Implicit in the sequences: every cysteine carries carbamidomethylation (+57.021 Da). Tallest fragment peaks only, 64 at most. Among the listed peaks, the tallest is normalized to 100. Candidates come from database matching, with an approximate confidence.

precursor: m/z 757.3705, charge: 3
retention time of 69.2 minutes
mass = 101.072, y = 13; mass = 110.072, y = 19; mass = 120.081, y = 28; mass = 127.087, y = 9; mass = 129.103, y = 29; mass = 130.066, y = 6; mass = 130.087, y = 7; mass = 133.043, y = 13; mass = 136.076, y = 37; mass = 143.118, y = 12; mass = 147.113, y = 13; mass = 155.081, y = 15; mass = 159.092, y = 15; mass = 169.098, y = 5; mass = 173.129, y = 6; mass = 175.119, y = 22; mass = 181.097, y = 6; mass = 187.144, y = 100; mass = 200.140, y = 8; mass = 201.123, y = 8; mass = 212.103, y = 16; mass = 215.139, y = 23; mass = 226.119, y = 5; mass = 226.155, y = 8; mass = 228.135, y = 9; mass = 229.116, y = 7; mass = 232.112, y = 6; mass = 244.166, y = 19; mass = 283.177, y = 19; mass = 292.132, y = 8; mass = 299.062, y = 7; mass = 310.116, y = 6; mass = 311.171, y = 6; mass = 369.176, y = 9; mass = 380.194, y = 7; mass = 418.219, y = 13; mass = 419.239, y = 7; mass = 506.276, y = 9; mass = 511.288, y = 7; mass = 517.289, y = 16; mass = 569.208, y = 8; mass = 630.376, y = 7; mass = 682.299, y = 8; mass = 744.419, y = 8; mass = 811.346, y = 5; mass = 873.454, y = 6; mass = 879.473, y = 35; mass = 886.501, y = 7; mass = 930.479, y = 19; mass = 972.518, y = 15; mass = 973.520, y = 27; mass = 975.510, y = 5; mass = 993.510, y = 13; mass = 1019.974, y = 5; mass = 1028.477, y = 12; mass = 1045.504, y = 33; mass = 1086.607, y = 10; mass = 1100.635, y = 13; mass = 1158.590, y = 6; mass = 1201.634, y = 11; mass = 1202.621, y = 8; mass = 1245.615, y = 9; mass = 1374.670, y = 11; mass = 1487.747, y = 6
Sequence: TICVGDHIESIN[Deamidated]GENIVGWR (very high, 99%)
PTMs: deamidation on N12
Molecular formula: C97H152N28O33S
Mass error: +4.4 ppm
Share of listed intensity explained: 41%
Bonds covered: 13 of 19
Measured neutral mass: 2269.090 Da
Residues the ladder does not order: T1-I2, C3-H7, G18-W19
Ion assignments:
mass = 101.072, y = 13, annotation = unknown; mass = 110.072, y = 19, annotation = imm(H); mass = 120.081, y = 28, annotation = unknown; mass = 127.087, y = 9, annotation = unknown; mass = 129.103, y = 29, annotation = unknown; mass = 130.066, y = 6, annotation = unknown; mass = 130.087, y = 7, annotation = unknown; mass = 133.043, y = 13, annotation = imm(C(cam)); mass = 136.076, y = 37, annotation = unknown; mass = 143.118, y = 12, annotation = unknown; mass = 147.113, y = 13, annotation = unknown; mass = 155.081, y = 15, annotation = unknown; mass = 159.092, y = 15, annotation = imm(W); mass = 169.098, y = 5, annotation = unknown; mass = 173.129, y = 6, annotation = unknown; mass = 175.119, y = 22, annotation = y1; mass = 181.097, y = 6, annotation = unknown; mass = 187.144, y = 100, annotation = a2; mass = 200.140, y = 8, annotation = unknown; mass = 201.123, y = 8, annotation = unknown; mass = 212.103, y = 16, annotation = unknown; mass = 215.139, y = 23, annotation = b2; mass = 226.119, y = 5, annotation = unknown; mass = 226.155, y = 8, annotation = unknown; mass = 228.135, y = 9, annotation = unknown; mass = 229.116, y = 7, annotation = unknown; mass = 232.112, y = 6, annotation = unknown; mass = 244.166, y = 19, annotation = unknown; mass = 283.177, y = 19, annotation = unknown; mass = 292.132, y = 8, annotation = unknown; mass = 299.062, y = 7, annotation = unknown; mass = 310.116, y = 6, annotation = GDH internal; mass = 311.171, y = 6, annotation = unknown; mass = 369.176, y = 9, annotation = unknown; mass = 380.194, y = 7, annotation = HIE internal; mass = 418.219, y = 13, annotation = y3; mass = 419.239, y = 7, annotation = unknown; mass = 506.276, y = 9, annotation = unknown; mass = 511.288, y = 7, annotation = unknown; mass = 517.289, y = 16, annotation = y4; mass = 569.208, y = 8, annotation = unknown; mass = 630.376, y = 7, annotation = y5; mass = 682.299, y = 8, annotation = unknown; mass = 744.419, y = 8, annotation = y6; mass = 811.346, y = 5, annotation = unknown; mass = 873.454, y = 6, annotation = y7; mass = 879.473, y = 35, annotation = unknown; mass = 886.501, y = 7, annotation = unknown; mass = 930.479, y = 19, annotation = y8; mass = 972.518, y = 15, annotation = unknown; mass = 973.520, y = 27, annotation = unknown; mass = 975.510, y = 5, annotation = unknown; mass = 993.510, y = 13, annotation = unknown; mass = 1019.974, y = 5, annotation = y18-NH3 2+; mass = 1028.477, y = 12, annotation = y18 2+; mass = 1045.504, y = 33, annotation = y9; mass = 1086.607, y = 10, annotation = unknown; mass = 1100.635, y = 13, annotation = unknown; mass = 1158.590, y = 6, annotation = y10; mass = 1201.634, y = 11, annotation = unknown; mass = 1202.621, y = 8, annotation = unknown; mass = 1245.615, y = 9, annotation = y11; mass = 1374.670, y = 11, annotation = y12; mass = 1487.747, y = 6, annotation = y13

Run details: The sample under study is from Homo sapiens. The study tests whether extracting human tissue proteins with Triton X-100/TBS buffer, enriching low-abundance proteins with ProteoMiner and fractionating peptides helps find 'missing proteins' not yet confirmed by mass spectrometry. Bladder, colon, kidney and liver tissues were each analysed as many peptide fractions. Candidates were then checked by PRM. Recorded for this sample: material: liver tissue; method: LC-MS/MS, Q Exactive HF. Proteolysis was carried out with trypsin. Tandem mass spectra were obtained by HCD.